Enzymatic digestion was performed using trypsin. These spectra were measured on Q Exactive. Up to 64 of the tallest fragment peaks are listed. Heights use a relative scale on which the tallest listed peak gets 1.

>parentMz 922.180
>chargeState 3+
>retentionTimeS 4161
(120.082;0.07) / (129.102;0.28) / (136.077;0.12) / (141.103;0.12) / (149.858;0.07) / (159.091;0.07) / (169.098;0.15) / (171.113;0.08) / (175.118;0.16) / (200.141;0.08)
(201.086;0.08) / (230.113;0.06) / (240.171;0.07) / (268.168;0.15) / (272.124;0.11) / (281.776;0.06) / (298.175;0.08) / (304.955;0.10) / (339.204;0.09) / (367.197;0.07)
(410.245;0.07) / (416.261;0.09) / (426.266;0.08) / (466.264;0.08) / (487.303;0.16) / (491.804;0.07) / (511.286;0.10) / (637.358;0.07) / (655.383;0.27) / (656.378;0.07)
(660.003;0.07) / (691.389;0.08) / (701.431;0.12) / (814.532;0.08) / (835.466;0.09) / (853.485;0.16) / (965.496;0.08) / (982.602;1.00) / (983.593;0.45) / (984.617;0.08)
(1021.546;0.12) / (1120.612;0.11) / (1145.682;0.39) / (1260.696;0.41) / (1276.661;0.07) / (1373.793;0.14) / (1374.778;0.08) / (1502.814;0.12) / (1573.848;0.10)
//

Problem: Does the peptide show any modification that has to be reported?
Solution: Modifications to report: none.

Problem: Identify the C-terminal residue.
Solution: The residue is arginine (R).

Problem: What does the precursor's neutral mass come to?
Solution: 2763.518 Da, which is the difference m/z − 1.00728 multiplied by 3.

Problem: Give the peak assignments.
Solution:
- 982.60: y9
- 1260.70: y11
- 1145.68: y10
- 655.38: b7
- 175.12: y1
- 487.30: y4
- 853.49: b9
- 169.10: int PA
- 1373.79: y12
- 1502.81: y13
- 136.08: Y immonium
- 141.10: int PA-CO
- 701.43: y6
- 272.12: int AAE
- 511.29: b11 2+
- 1573.85: y14
- 835.47: b9-H2O
- 339.20: int PAVA
- 416.26: y3
- 171.11: int AV
- 200.14: int AK
- 466.26: int PTPAV
- 201.09: int AE
- 298.18: int PTV
- 367.20: int PTPA
- 637.36: b7-H2O
- 491.80: y9 2+
- 230.11: b3

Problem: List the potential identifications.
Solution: SAAKPTVPTPAVAAELDYPALTLAQLR (near certain, 99%)

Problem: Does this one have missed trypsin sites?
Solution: The peptide contains none.

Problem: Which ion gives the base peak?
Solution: The peak at m/z 982.602 comes from y9, that is, the last 9 residues (PALTLAQLR), charge 1+.